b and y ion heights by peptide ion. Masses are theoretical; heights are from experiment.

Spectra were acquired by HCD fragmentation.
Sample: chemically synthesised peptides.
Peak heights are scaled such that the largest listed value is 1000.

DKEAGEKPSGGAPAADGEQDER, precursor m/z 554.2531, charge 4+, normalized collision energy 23
m=175.119;h=55 = y1
m=274.127;h=69 = y4++
m=304.162;h=106 = y2
m=367.159;h=88 = y6++
m=408.867;h=176 = b13+++
m=419.188;h=211 = y3
m=424.673;h=167 = y7++
m=432.546;h=52 = b14+++
m=456.225;h=89 = b15+++
m=460.191;h=90 = y8++
m=494.567;h=78 = b16+++
m=513.574;h=45 = b17+++
m=544.236;h=91 = y10++
m=547.247;h=523 = y4
m=564.270;h=726 = b12++
m=612.796;h=39 = b13++
m=630.273;h=75 = b6
m=648.315;h=1000 = b14++
m=676.290;h=115 = y5
m=683.833;h=417 = b15++
m=733.311;h=200 = y6
m=741.347;h=313 = b16++
m=769.858;h=176 = b17++
m=834.379;h=74 = b18++
m=848.338;h=199 = y7
m=919.375;h=34 = y8

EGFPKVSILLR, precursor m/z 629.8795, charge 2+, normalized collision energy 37
m=175.119;h=579 = y1
m=187.071;h=414 = b2
m=288.203;h=67 = y2
m=334.140;h=61 = b3
m=401.287;h=109 = y3
m=414.787;h=90 = y7++
m=463.313;h=194 = y8++
m=514.371;h=105 = y4
m=601.403;h=796 = y5
m=700.472;h=1000 = y6
m=828.567;h=361 = y7
m=925.619;h=510 = y8

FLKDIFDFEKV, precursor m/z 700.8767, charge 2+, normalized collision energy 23
m=246.181;h=327 = y2
m=261.160;h=170 = b2
m=375.224;h=68 = y3
m=389.255;h=86 = b3
m=504.282;h=162 = b4
m=522.292;h=224 = y4
m=570.800;h=1000 = y9++
m=617.366;h=221 = b5
m=627.342;h=146 = y10++
m=637.319;h=148 = y5
m=642.337;h=386 = b10++
m=764.434;h=82 = b6
m=784.388;h=311 = y6
m=879.461;h=320 = b7
m=897.472;h=110 = y7
m=1012.499;h=518 = y8
m=1026.530;h=182 = b8
m=1140.594;h=564 = y9
m=1155.572;h=664 = b9

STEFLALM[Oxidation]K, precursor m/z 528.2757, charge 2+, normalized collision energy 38
m=147.113;h=214 = y1
m=189.087;h=587 = b2
m=294.148;h=1000 = y2
m=318.130;h=195 = b3
m=407.232;h=566 = y3
m=465.198;h=51 = b4
m=478.269;h=847 = y4
m=591.353;h=446 = y5
m=738.422;h=320 = y6
m=867.464;h=135 = y7

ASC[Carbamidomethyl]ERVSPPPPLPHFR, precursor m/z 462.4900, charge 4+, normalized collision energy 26
m=159.076;h=207 = b2
m=175.119;h=81 = y1
m=230.127;h=25 = y3++
m=278.653;h=277 = y4++
m=302.629;h=34 = b5++
m=320.852;h=43 = y8+++
m=322.187;h=28 = y2
m=352.163;h=43 = b6++
m=353.203;h=275 = y9+++
m=383.722;h=93 = y6++
m=395.679;h=135 = b7++
m=432.248;h=816 = y7++
m=444.206;h=327 = b8++
m=459.246;h=89 = y3
m=480.774;h=756 = y8++
m=492.732;h=221 = b9++
m=529.301;h=593 = y9++
m=541.258;h=125 = b10++
m=556.299;h=1000 = y4
m=563.628;h=151 = y14+++
m=604.251;h=37 = b5
m=646.327;h=121 = b12++
m=669.383;h=85 = y5
m=703.319;h=48 = b6
m=766.436;h=738 = y6
m=790.351;h=222 = b7
m=863.489;h=525 = y7
m=960.541;h=135 = y8

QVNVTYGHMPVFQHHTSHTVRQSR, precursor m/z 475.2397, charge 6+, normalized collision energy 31
m=175.119;h=65 = y1
m=228.134;h=50 = b2
m=262.151;h=36 = y2
m=342.177;h=113 = b3
m=373.717;h=45 = y6++
m=390.210;h=22 = y3
m=403.546;h=154 = y10+++
m=441.246;h=49 = b4
m=442.246;h=65 = y7++
m=449.233;h=202 = y11+++
m=485.762;h=115 = y8++
m=536.286;h=517 = y9++
m=540.942;h=346 = y13+++
m=573.964;h=172 = y14+++
m=604.816;h=521 = y10++
m=606.315;h=1000 = y15+++
m=649.995;h=288 = y16+++
m=673.345;h=316 = y11++
m=737.375;h=100 = y12++
m=810.909;h=120 = y13++
m=908.969;h=163 = y15++

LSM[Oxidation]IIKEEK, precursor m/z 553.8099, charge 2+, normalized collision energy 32
m=147.113;h=355 = y1
m=201.123;h=237 = b2
m=267.150;h=9 = y4++
m=276.155;h=350 = y2
m=323.692;h=10 = y5++
m=348.159;h=311 = b3
m=380.234;h=37 = y6++
m=405.198;h=185 = y3
m=453.752;h=426 = y7++
m=461.243;h=205 = b4
m=497.268;h=1000 = y8++
m=533.293;h=421 = y4
m=574.327;h=56 = b5
m=646.377;h=560 = y5
m=702.422;h=9 = b6
m=759.461;h=487 = y6
m=831.464;h=98 = b7
m=906.496;h=232 = y7
m=960.507;h=68 = b8
m=993.529;h=214 = y8

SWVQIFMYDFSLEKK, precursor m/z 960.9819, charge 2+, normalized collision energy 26
m=147.113;h=64 = y1
m=274.119;h=971 = b2
m=275.208;h=138 = y2
m=373.187;h=408 = b3
m=404.250;h=67 = y3
m=501.246;h=438 = b4
m=515.266;h=12 = y8++
m=517.334;h=60 = y4
m=604.366;h=81 = y5
m=614.330;h=356 = b5
m=654.321;h=24 = y10++
m=710.863;h=66 = y11++
m=751.435;h=277 = y6
m=761.398;h=137 = b6
m=774.892;h=312 = y12++
m=824.426;h=593 = y13++
m=866.462;h=177 = y7
m=892.439;h=87 = b7
m=917.466;h=31 = y14++
m=1029.525;h=354 = y8
m=1055.502;h=49 = b8
m=1160.566;h=452 = y9
m=1170.529;h=40 = b9
m=1307.634;h=1000 = y10
m=1420.718;h=368 = y11
m=1548.777;h=170 = y12
m=1647.845;h=44 = y13

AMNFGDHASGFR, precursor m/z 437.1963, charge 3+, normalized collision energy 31
m=175.119;h=351 = y1
m=203.085;h=316 = b2
m=317.128;h=93 = b3
m=337.672;h=695 = y6++
m=379.209;h=239 = y3
m=395.186;h=259 = y7++
m=423.696;h=666 = y8++
m=466.241;h=822 = y4
m=497.230;h=733 = y9++
m=537.278;h=1000 = y5
m=554.252;h=504 = y10++
m=619.772;h=103 = y11++
m=674.337;h=685 = y6
m=789.364;h=180 = y7
m=846.385;h=926 = y8
m=993.454;h=73 = y9